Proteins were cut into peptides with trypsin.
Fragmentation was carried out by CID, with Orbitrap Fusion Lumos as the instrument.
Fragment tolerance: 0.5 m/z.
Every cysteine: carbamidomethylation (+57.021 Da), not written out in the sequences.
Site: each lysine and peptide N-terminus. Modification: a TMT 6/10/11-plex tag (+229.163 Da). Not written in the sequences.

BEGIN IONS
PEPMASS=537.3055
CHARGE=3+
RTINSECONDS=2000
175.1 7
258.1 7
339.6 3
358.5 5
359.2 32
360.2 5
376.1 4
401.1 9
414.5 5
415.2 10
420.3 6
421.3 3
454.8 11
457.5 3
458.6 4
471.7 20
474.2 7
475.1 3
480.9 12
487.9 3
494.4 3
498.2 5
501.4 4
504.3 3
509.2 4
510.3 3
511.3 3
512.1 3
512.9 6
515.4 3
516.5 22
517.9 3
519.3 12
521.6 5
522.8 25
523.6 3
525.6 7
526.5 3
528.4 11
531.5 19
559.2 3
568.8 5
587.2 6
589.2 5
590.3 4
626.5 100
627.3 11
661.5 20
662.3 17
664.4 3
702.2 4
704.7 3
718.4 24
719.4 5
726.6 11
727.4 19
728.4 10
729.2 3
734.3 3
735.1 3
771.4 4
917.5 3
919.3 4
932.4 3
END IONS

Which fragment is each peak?
626.5: y10 2+ or b8 2+ | 359.2: y3 or b1 | 718.4: b10 2+ | 531.5: parent-H2O 3+ | 175.1: y1 | 474.2: y4 | 587.2: y5 | 498.2: b2-NH3 | 568.8: b7 2+ | 734.3: y6 | 932.4: y8 | 339.6: b3 2+ | 475.1: y4 iso1

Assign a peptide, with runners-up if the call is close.
#1 ERYPTFIDALR (0.99)